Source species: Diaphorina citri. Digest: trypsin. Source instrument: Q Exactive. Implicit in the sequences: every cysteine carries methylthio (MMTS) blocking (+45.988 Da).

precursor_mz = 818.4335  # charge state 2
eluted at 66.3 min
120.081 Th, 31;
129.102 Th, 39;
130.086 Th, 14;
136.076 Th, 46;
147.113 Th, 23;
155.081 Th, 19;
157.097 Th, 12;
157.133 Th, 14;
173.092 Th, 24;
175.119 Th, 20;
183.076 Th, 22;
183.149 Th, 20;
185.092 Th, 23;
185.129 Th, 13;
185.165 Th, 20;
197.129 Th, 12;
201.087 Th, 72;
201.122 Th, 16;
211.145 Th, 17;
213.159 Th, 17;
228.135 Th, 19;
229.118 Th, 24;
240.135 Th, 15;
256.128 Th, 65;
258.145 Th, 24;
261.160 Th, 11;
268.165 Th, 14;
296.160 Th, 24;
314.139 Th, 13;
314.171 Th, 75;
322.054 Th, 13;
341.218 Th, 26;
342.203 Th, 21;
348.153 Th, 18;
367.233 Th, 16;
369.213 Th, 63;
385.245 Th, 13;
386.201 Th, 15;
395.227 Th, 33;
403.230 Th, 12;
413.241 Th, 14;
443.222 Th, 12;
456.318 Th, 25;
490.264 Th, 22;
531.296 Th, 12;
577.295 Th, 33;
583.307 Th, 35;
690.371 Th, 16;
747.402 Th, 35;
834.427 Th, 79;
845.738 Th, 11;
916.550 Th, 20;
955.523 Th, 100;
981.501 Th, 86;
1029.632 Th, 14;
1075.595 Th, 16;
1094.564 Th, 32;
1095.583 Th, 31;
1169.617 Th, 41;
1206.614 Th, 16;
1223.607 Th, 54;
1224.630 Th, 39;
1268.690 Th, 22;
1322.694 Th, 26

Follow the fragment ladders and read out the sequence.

The precursor appears at m/z 818.4335 with charge 2+; its neutral mass is 1634.852 Da.

The y series is read from the C-terminus and starts from water plus a proton (19.018):
y1 147.113: +128.095 = K
y3 403.230: +256.117 = maybe Q + Q
y4 490.264: +87.034 = S
y5 577.295: +87.031 = S
y6 690.371: +113.076 = L/I
y7 747.402: +57.031 = G
y8 834.427: +87.025 = S
y9 981.501: +147.074 = F
y ion 1322.694: +341.193 = a gap that this step does not resolve
MH+ exceeds the last y ion by 313.17, corresponding to a gap that this step does not resolve

b series, read from the N-terminus, beginning at a proton (1.007):
b2 201.087: +200.080 = perhaps A + E (order unknown)
b3 314.171: +113.084 = L/I
b4 413.241: +99.070 = V

From b 413.241, y 981.501 and the neutral mass: 242.12 = perhaps E + L/I, or K + N (order unknown)

These singly charged ions give only part of the sequence: {200.080}LV{242.12}FSGLSS{256.117}K. Mass does not tell L from I, so L stands for either.

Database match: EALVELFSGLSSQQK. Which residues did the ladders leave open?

200.080 Da is EA, whose residues add up to 200.080.
242.12 Da is EL, whose residues add up to 242.127.
256.117 Da is QQ, whose residues add up to 256.117.
The peptide's calculated mass is 1634.852 Da.

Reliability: 99%
Fragment annotation: imm F 120.08; y1-18 129.10; y1-17 130.09; y1 147.11; int AL-28 157.13; a2 173.09; b2-18 183.08; int AL 185.13; int LV-28 185.17; b2 201.09; int LS 201.12; int LV 213.16; int VE 229.12; y2-17 258.15; int LF 261.16; b3-18 296.16; b3 314.17; int LVE 342.20; a4 385.25; y3-17 386.20; b4-18 395.23; y3 403.23; b4 413.24; y4 490.26; y5 577.30; y6 690.37; y7 747.40; y8 834.43; y9 981.50; y11-17 1206.61; y12 1322.69